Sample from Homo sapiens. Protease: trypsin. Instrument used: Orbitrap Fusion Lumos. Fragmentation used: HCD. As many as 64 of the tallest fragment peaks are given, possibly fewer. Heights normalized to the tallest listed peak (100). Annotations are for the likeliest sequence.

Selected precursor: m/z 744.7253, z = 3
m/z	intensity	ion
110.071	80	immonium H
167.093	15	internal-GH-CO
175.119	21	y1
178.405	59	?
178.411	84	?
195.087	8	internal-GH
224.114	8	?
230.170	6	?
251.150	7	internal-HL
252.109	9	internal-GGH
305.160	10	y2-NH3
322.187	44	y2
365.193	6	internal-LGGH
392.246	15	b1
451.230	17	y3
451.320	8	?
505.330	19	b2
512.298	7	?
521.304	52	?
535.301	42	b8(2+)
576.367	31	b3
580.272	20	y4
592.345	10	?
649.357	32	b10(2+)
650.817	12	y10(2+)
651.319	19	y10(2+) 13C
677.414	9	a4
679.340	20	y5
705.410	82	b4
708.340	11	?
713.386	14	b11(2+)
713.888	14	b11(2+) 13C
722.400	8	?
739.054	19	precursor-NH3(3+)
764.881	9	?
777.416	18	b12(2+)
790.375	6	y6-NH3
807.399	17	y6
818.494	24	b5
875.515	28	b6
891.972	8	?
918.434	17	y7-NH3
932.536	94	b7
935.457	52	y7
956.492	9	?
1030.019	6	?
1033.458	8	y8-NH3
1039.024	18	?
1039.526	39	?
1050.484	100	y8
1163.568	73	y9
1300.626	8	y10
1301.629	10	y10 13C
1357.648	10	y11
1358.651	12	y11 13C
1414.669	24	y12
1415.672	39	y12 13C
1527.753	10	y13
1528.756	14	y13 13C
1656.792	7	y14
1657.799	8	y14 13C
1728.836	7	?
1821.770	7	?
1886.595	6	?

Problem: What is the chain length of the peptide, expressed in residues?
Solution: Length: 17 residues.

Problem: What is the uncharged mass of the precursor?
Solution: (m/z − 1.00728) × 3 = 2231.154 Da.

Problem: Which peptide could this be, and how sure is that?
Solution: (+304.21)-SLAELGGHLDQQVEEFR
Confidence: 99%

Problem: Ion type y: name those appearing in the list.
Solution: y1, y2, y3, y4, y5, y6, y7, y8, y9, y10, y11, y12, y13 and y14.

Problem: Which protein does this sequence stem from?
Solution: Apolipoprotein A-IV (APOA4, P06727), residues 288 to 304.